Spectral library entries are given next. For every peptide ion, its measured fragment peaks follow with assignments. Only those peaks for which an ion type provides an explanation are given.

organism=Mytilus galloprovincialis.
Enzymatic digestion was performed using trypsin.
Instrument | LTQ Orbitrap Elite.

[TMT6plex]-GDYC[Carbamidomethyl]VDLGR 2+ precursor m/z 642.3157
[133.043, 6] <immonium C(cam)> | [136.075, 14] <immonium Y> | [158.092, 13] <y1-17> | [175.119, 23] <y1> | [215.113, 12] <y2-17> | [230.169, 27] <tag ion> |
[232.140, 9] <y2> | [328.198, 8] <y3-17> | [345.224, 67] <y3> | [402.217, 33] <b2> | [537.287, 12] <a3> | [559.319, 11] <y5> |
[565.278, 16] <b3> | [697.318, 15] <a4> | [719.350, 8] <y6> | [725.308, 28] <b4> | [882.416, 50] <y7> | [939.408, 100] <b6> |
[997.436, 15] <y8>
Confidence: 99%